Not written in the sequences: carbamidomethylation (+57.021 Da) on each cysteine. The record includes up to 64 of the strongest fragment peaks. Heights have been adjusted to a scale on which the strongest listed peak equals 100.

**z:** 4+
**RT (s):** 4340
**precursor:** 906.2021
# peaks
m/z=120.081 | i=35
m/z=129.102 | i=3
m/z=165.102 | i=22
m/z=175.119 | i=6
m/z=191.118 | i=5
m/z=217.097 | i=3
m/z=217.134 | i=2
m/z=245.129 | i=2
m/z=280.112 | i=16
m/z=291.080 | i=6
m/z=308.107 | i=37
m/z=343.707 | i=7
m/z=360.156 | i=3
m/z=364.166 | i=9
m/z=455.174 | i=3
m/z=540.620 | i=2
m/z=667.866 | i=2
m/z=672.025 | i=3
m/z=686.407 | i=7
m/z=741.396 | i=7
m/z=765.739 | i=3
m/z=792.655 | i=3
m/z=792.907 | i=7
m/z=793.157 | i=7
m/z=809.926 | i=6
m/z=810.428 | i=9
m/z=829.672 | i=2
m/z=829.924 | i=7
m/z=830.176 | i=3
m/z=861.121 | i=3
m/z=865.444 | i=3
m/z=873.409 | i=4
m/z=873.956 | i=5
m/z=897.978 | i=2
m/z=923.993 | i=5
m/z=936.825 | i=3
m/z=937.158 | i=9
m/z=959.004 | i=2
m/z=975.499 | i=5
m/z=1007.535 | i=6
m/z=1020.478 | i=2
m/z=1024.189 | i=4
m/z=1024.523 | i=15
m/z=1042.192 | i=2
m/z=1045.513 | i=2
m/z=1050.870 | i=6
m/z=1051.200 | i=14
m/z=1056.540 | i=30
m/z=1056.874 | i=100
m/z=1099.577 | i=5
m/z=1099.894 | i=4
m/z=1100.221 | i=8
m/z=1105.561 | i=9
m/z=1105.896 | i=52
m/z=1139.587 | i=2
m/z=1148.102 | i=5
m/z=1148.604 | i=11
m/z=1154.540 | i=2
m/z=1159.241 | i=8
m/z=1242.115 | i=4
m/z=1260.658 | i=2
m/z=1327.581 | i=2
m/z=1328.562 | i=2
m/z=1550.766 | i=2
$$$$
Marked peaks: y1 +R (175.119), y6 (686.407), y6^2+ (343.707), y12^2+ (667.866), y13^2+ +F (741.396), y14^2+ +H (809.926), y15^2+ +Q (873.956), y17^2+ +AV (959.004), y18^2+ +P (1007.535), y18^3+ (672.025), y20^2+ +PS (1099.577), y21^2+ +P (1148.102), y21^3+ (765.739), y25^3+ (936.825), y27^3+ +FD (1024.189), y28^3+ +P (1056.540), y28^4+ (792.655), y29^3+ +F (1105.561), b2 +FC (308.107), b3 +F (455.174), b10 (1327.581), y15-17^2+ (865.444), y21-17^2+ (1139.587), a2 (280.112), PFD internal (360.156), imm(F) (120.081), y28^4+ 13C (792.907), y28^4+ 13C2 (793.157), y14^2+ 13C (810.428), y28^3+ 13C (1056.874), y21^2+ 13C (1148.604)
Proposed sequence: FCFPFDVEREPPSPAVQHFTFALTDLAGNRR (prob. 0.90)
PTMs: only the fixed ones; Calculated monoisotopic mass: 3620.7623 Da; Mass error: +4.7 ppm; Matched intensity: 61%; Backbone bonds with an ion: 14 of 30; Source protein: DENN domain-containing protein 1C (DENND1C, Q8IV53); Position in protein: 51-81; Protein's organism: Homo sapiens

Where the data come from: This sample is of Homo sapiens origin. Sample details: clinical group: histologically normal; time: adult; material: natural killer cells; extract: basic reversed-phase peptide fractionation; method: basic reversed-phase fractionation, LTQ Orbitrap Elite; fraction: 04. Proteins were cut into peptides with trypsin. Fragmentation by HCD.